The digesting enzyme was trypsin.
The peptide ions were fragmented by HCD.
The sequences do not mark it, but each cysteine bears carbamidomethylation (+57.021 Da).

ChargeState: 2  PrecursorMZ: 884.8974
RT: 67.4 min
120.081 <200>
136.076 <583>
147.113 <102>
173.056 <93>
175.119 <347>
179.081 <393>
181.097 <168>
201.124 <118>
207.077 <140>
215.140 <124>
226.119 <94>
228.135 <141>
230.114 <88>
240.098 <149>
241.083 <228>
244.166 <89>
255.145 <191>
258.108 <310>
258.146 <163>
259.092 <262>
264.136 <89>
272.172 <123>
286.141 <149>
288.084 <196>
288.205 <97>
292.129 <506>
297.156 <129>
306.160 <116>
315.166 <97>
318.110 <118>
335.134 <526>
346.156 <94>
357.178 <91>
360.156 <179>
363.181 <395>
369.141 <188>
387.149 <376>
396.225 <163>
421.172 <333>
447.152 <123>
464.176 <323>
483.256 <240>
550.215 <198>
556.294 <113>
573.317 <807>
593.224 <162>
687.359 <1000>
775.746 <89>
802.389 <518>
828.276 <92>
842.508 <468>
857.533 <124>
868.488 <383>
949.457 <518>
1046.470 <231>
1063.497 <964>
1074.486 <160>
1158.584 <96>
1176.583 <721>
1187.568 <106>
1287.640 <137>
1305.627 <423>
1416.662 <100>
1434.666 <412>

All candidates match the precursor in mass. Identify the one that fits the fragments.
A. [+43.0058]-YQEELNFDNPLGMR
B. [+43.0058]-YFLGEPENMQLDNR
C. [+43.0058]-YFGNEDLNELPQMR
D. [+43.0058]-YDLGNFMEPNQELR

Best fit: A

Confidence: highly likely, 90%
Identified fragments: 175.119 is y_1+, 306.160 is y_2+, 363.181 is y_3+, 573.317 is y_5+, 687.359 is y_6+, 802.389 is y_7+, 949.457 is y_8+, 1063.497 is y_9+, 1176.583 is y_10+, 1305.627 is y_11+, 1434.666 is y_12+, 207.077 is b_1+, 335.134 is b_2+, 464.176 is b_3+, 593.224 is b_4+, 346.156 is y_3-NH3+, 556.294 is y_5-NH3+, 1046.470 is y_9-NH3+, 1416.662 is y_12-H2O+, 318.110 is b_2-NH3+, 447.152 is b_3-NH3+, 179.081 is a_1+, 228.135 is internal LN, 230.114 is internal QE-CO, 240.098 is internal QE-H2O, 241.083 is internal EE-H2O, 258.108 is internal QE, 259.092 is internal EE, 357.178 is internal ELN, 369.141 is internal QEE-H2O, 387.149 is internal QEE, 120.081 is immonium F, 136.076 is immonium Y